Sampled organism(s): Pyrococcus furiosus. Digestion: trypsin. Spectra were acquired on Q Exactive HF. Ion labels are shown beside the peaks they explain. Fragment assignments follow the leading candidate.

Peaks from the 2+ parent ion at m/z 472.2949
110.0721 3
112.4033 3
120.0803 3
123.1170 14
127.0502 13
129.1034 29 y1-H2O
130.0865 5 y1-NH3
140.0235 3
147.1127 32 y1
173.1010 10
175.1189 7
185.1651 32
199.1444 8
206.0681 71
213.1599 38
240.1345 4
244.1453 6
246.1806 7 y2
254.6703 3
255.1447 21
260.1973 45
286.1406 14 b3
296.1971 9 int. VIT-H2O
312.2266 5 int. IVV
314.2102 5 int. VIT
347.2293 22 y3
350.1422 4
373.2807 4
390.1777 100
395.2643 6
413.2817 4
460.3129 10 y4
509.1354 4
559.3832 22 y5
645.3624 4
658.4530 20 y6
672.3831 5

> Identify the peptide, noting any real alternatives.
GDIVVITVK
P(correct): 0.99

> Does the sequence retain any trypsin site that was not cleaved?
None were missed.

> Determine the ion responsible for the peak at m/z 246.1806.
You are looking at y2 at m/z 246.1806, which corresponds to the last 2 residues (VK), charge 1+.

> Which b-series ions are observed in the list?
b3.

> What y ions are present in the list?
y1, y2, y3, y4, y5 and y6.